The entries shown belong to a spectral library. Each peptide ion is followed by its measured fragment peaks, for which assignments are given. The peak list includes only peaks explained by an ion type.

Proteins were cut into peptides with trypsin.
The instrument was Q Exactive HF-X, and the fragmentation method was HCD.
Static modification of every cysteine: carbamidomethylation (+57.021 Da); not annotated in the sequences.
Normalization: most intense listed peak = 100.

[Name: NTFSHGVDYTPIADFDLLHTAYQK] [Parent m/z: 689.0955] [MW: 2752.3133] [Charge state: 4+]
110.07;20 [immonium H], 120.08;41 [immonium F], 129.10;47 [y1-H2O],
130.09;19 [y1-NH3], 136.08;100 [immonium Y], 147.12;44 [y1],
188.11;29 [a2], 216.10;28 [b2], 258.15;15 [y2-NH3],
282.18;21 [int. PIA], 397.21;27 [int. PIAD], 438.24;19 [y3],
509.28;17 [y4], 544.63;67 [y14^3], 610.33;35 [y5],
618.34;20 [y10^2], 659.31;16 [int. PIADFD], 675.85;24 [y11^2],
711.37;87 [y12^2], 743.36;23 [b7], 747.39;49 [y6],
767.91;24 [y13^2], 816.44;93 [y14^2], 858.38;53 [b8],
860.47;28 [y7], 1021.45;49 [b9], 1104.49;30 [b10-H2O],
1122.50;21 [b10], 1421.72;22 [y12]
Probability: 99%

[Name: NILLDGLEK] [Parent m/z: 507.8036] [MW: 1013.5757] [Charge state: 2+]
129.10;38 [y1-H2O], 130.09;9 [y1-NH3], 147.12;14 [y1],
199.18;6 [int. IL-CO], 200.14;100 [a2], 227.18;3 [int. IL],
228.14;24 [b2], 243.14;3 [int. LE], 258.15;14 [y2-H2O],
276.16;15 [y2], 286.14;6 [int. LDG], 341.22;6 [b3],
389.24;10 [y3], 399.23;6 [int. LLDG], 415.19;3 [int. DGLE],
429.24;3 [y4-NH3], 446.27;15 [y4], 561.30;15 [y5],
674.38;27 [y6], 787.47;60 [y7]
Probability: 99%